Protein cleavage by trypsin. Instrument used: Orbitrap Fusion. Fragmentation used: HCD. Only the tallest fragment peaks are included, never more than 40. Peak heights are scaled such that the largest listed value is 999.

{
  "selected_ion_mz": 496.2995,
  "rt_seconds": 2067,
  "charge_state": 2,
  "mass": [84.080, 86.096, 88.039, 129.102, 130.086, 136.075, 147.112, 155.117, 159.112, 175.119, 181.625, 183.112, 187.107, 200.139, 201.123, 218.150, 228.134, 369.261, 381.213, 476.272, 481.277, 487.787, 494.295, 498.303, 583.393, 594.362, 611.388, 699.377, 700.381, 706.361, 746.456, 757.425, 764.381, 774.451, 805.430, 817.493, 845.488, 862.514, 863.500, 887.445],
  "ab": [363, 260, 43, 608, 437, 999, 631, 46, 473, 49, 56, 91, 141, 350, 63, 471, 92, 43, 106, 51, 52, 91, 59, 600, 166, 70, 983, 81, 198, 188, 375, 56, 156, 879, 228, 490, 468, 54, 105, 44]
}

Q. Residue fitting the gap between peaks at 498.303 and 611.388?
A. The spacing comes out at 113.085. That corresponds to leucine or isoleucine (L/I), residue mass 113.084.

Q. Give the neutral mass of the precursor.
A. Using (m/z − 1.00728) × 2, the mass is 990.584 Da.

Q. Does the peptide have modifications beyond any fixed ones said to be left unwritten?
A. None.

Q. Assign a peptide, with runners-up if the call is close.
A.
#1 RLVELYAK 99%

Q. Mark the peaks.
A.
147.112,y_1
218.150,y_2
381.213,y_3
494.295,y_4
369.261,b_3
498.303,b_4
611.388,b_5
774.451,b_6
845.488,b_7
129.102,y_1-H2O
130.086,y_1-NH3
200.139,y_2-H2O
201.123,y_2-NH3
481.277,b_4-NH3
594.362,b_5-NH3
757.425,b_6-NH3
583.393,a_5
746.456,a_6
817.493,a_7
487.787,prec-NH3^2
84.080,Imm-K-NH3
86.096,Imm-L/I
136.075,Imm-Y